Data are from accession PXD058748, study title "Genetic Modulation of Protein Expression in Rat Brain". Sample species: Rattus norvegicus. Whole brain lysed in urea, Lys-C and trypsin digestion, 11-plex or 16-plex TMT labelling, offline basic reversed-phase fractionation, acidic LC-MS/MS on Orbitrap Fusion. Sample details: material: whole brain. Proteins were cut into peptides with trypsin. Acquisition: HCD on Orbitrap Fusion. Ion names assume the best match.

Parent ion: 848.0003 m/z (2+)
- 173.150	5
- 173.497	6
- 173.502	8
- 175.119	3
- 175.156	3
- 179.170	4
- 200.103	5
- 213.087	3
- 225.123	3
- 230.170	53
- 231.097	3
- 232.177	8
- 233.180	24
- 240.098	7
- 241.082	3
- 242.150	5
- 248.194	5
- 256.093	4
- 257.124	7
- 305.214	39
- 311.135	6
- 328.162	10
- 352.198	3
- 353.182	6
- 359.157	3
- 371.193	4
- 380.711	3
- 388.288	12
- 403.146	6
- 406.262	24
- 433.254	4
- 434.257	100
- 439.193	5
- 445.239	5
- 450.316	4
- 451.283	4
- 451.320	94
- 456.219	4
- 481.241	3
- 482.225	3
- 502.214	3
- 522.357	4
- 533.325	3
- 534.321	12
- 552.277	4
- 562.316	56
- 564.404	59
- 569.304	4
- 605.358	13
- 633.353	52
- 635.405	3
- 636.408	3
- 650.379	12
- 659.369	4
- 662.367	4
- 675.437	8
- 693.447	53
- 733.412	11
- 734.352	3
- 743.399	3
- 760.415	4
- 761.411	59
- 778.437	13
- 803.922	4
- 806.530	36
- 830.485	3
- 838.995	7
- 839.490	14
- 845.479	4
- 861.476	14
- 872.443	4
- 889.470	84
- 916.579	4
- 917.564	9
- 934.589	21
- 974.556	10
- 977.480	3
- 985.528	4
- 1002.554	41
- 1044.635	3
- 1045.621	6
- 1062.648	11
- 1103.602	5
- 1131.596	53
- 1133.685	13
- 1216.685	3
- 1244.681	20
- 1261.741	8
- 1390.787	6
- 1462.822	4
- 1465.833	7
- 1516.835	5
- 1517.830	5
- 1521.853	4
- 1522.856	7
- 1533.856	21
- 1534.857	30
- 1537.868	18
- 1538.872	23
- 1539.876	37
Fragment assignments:
y1: 451.320
y2: 564.404
y3: 693.447
y4: 806.530
y5: 934.589
y6: 1062.648
y7: 1133.685
y8: 1261.741
b1: 434.257
b2: 562.316
b3: 633.353
b4: 761.411
b5: 889.470
b6: 1002.554
b7: 1131.596
b8: 1244.681
y3-H2O: 675.437
y5-H2O: 916.579
y5-NH3: 917.564
y6-H2O: 1044.635
y6-NH3: 1045.621
b4-H2O: 743.399
b5-NH3: 872.443
b6-NH3: 985.528
a1: 406.262
a2: 534.321
a3: 605.358
a4: 733.412
a5: 861.476
a6: 974.556
a7: 1103.602
a8: 1216.685
p-H2O 2+: 838.995
p-NH3 2+: 839.490
internal-QA: 200.103
internal-QI: 242.150
internal-QQ: 257.124
internal-QAQ: 328.162
internal-QIE-H2O: 353.182
internal-QIE: 371.193
internal-QAQQ: 456.219
cleaved tag: 305.214
Match: (+304.21)-EQAQQIELK(+304.21)
Probability: 99%
Next best: none
Formula: C62[13C]14H129N15[15N]4O23; Calculated monoisotopic mass: 1693.9860 Da; Precursor error: +0.0 ppm; Matched intensity: 69%; Bond coverage: 8 of 8; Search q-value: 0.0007; Organism: Rattus norvegicus; Neutral mass: 1693.986 Da; Residues whose order the peaks leave open: none